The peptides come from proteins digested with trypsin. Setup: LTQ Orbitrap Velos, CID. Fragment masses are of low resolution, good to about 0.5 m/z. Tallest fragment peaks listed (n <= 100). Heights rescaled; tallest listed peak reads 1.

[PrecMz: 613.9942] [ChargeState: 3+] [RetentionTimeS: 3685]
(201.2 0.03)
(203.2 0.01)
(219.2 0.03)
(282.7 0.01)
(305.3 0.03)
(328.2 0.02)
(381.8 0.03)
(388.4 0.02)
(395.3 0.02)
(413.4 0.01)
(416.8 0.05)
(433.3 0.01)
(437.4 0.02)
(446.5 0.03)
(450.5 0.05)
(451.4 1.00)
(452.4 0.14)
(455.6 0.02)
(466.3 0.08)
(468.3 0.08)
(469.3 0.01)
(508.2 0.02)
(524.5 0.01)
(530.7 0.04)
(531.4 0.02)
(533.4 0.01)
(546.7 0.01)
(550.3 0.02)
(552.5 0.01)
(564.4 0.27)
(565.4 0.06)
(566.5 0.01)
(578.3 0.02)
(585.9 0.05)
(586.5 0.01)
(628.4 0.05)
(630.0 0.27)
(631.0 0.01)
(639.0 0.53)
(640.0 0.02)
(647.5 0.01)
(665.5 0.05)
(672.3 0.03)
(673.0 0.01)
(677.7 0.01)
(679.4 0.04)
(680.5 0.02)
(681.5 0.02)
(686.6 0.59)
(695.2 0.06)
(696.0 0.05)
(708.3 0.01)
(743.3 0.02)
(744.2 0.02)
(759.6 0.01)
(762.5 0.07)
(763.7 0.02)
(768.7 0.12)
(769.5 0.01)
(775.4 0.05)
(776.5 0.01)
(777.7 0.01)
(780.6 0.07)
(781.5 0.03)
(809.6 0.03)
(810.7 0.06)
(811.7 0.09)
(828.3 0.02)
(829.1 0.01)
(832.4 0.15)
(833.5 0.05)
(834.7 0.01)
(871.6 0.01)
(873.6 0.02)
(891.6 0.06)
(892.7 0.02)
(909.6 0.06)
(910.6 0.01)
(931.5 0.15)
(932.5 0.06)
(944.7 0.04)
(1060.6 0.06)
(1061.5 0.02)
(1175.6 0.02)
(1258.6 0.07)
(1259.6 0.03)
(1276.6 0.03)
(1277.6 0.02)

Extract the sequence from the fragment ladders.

Converting the precursor at m/z 613.9942 (3+) to neutral mass gives 1838.961 Da.

y series (read from the C-terminus; start 19.018, water plus a proton):
y1 451.4: +432.4 = K(+304.21)
y2 564.4: +113.0 = L/I
y3 665.5: +101.1 = T
y4 780.6: +115.1 = D
y5 909.6: +129.0 = E
Remaining mass between the last y ion and MH+: 930.4 = a gap of unknown composition

Starting from a proton (1.007), the b series reads from the N-terminus:
b1 468.3: +467.3 = Y with the terminal +304.21
b2 628.4: +160.1 = C(+57.02)
b3 775.4: +147.0 = F
b4 832.4: +57.0 = G
b5 931.5: +99.1 = V
b6 1060.6: +129.1 = E
b7 1175.6: +115.0 = D
b8 1276.6: +101.0 = T
From the last b ion to the whole peptide (MH+, less water): 545.4 = possibly K(+304.21) + L/I

Sequence matched: (+304.21)-YC(+57.02)FGVEDTLK(+304.21) (theoretical mass 1838.970 Da). The mass differences alone cannot distinguish L from I.

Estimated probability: 99%
Labelled peaks:
y1 451.4
y1 isotope 452.4
y5++ 455.6
b5++ 466.3
b1 468.3
b1 isotope 469.3
y2 564.4
y2 isotope 565.4
b2 628.4
b8-H2O++ 630.0
b8++ 639.0
y3 665.5
b9-H2O++ or y9++ 686.6
y4-H2O 762.5
y4-H2O isotope 763.7
b3 775.4
b3 isotope 776.5
y4 780.6
y4 isotope 781.5
b4 832.4
b4 isotope 833.5
y5-H2O 891.6
y5-H2O isotope 892.7
y5 909.6
y5 isotope 910.6
b5 931.5
b5 isotope 932.5
b6 1060.6
b6 isotope 1061.5
b7 1175.6
b8-H2O 1258.6
b8-H2O isotope 1259.6
b8 1276.6
b8 isotope 1277.6